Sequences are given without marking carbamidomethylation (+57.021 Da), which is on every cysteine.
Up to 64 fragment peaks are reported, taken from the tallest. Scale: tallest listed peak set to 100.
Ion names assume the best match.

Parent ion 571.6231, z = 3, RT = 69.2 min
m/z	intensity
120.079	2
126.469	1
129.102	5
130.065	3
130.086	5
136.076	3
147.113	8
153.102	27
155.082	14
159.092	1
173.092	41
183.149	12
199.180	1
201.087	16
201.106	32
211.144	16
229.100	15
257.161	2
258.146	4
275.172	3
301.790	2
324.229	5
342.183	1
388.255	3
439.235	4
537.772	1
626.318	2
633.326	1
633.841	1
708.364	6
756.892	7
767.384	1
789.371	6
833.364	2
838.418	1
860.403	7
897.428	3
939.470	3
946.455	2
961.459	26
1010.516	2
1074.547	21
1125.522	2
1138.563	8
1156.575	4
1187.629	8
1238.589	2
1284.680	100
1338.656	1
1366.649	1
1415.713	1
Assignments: 129.102 [y1-H2O]; 130.086 [y1-NH3]; 136.076 [imm Y]; 147.113 [y1]; 173.092 [a2]; 183.149 [int. PL-CO]; 201.087 [b2]; 201.106 [int. PM-CO]; 211.144 [int. PL]; 229.100 [int. PM]; 257.161 [y2-H2O]; 258.146 [y2-NH3]; 275.172 [y2]; 324.229 [int. PLI]; 342.183 [int. MPL]; 388.255 [y3]; 439.235 [int. PMPL]; 537.772 [y9^2]; 626.318 [y5]; 633.841 [y11-H2O^2]; 708.364 [y12^2]; 756.892 [y13^2]; 789.371 [y6]; 860.403 [y7]; 961.459 [y8]; 1074.547 [y9]; 1156.575 [b11-H2O]; 1187.629 [y10]; 1284.680 [y11]; 1415.713 [y12]
Proposed peptide: AEPMPLITAYSEIQK and a sodium ion in place of a proton (+21.982 Da), position not fixed by the fragments
P(correct): 0.90
Source protein: DJ-1/PfpI domain-containing protein (SMACR_00892, A0A8S8ZPG9); Residues: 104-118; Neutral mass: 1711.847 Da

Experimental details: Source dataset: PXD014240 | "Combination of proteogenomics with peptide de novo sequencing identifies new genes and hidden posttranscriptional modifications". Organism of origin: Sordaria macrospora. Experimental condition: strain: R19027 (wild type); genotype: wild type; genome: PRJNA391581; material: mycelium; time: 7 days; medium: BMM liquid medium; method: trypsin digestion, pH 8. Protease used: trypsin.